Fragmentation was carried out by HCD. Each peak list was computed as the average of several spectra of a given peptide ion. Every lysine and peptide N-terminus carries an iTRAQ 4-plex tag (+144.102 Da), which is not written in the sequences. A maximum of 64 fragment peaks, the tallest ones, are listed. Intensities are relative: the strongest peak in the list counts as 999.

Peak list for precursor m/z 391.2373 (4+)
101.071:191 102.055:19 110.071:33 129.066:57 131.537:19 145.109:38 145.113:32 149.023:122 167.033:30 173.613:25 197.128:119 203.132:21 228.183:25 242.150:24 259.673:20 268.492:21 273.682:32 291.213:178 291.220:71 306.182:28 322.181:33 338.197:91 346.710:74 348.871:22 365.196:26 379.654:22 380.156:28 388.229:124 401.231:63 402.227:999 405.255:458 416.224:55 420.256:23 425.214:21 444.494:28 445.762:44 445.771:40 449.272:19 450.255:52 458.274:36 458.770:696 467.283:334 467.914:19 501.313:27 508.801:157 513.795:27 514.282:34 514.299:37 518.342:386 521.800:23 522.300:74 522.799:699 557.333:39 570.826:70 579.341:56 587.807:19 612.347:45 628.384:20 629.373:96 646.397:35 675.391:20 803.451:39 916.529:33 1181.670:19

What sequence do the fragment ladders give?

At charge 4+, a precursor m/z of 391.2373 gives a neutral mass of 1560.920 Da.

From the C-terminus, the y series, with water plus one proton (19.018) as its origin:
y1 291.213: +272.195 = K(+144.10)
y2 405.255: +114.042 = N
y3 518.342: +113.087 = L/I
y4 646.397: +128.055 = Q
Remaining mass between the last y ion and MH+: 915.53 = an unassigned stretch

The b series is read from the N-terminus and starts from a proton (1.007):
b(n) 675.391: +674.384 = an unassigned stretch
b(n) 803.451: +128.060 = Q
b(n) 916.529: +113.078 = L/I

That gives {674.384}QLQLNK; these steps do not settle the rest. L is written for L/I.

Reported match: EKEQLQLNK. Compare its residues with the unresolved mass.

The gap of 674.384 is [+144.1021]-EK[+144.1021]E, calculated 674.384.
Its calculated mass is 1560.920 Da, and the precursor gives 1560.920.

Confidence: 99%
Fragment annotation:
101.07	immonium Q
102.06	immonium E
145.11	cleaved tag
203.13	y2^2
242.15	int. QL
259.67	y3^2
273.68	b2^2
291.21	y1
338.20	b3^2
388.23	y2-17
402.23	b4^2
405.26	y2
450.26	b5-17^2
458.77	b5^2
501.31	y3-17
508.80	y7^2
513.80	b6-18^2
514.28	b6-17^2
518.34	y3
522.80	b6^2
570.83	b7-17^2
579.34	b7^2
628.38	y4-18
629.37	y4-17
646.40	y4
675.39	b3
803.45	b4
916.53	b5